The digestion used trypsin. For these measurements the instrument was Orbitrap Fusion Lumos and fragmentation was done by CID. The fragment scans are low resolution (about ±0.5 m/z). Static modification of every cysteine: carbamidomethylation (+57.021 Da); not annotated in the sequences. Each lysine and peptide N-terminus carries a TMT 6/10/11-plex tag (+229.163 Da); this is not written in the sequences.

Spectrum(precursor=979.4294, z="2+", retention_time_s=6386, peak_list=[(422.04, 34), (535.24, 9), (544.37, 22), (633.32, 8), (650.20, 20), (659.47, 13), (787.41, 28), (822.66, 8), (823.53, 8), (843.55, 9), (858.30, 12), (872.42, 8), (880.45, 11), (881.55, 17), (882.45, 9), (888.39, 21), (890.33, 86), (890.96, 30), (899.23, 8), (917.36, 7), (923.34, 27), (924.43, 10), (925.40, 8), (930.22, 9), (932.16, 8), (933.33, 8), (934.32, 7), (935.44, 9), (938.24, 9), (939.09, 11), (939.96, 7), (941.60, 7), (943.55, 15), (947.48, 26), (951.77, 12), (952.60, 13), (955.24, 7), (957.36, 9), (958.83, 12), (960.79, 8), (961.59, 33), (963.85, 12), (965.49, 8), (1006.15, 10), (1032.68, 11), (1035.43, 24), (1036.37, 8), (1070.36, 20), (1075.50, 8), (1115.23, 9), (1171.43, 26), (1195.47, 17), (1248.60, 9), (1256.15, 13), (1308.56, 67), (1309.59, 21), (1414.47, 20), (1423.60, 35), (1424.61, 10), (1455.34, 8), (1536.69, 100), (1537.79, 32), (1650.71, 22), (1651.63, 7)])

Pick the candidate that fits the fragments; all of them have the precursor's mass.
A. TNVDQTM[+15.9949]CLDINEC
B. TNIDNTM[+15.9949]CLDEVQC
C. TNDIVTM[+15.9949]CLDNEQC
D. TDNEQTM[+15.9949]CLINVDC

Candidate A, TNVDQTM[+15.9949]CLDINEC. Match counts for b and y ions: 17 for A, 12 for B, 2 for C and 0 for D.

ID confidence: firm
Fragment ions: 422.04 y3; 535.24 y4; 650.20 y5; 923.34 y7; 1070.36 y8; 1171.43 y9; 1414.47 y11; 544.37 b3; 787.41 b5; 888.39 b6; 1035.43 b7; 1195.47 b8; 1308.56 b9; 1423.60 b10; 1536.69 b11; 1650.71 b12; 924.43 y7 13C; 1036.37 b7 13C; 1309.59 b9 13C; 1424.61 b10 13C; 1537.79 b11 13C; 1651.63 b12 13C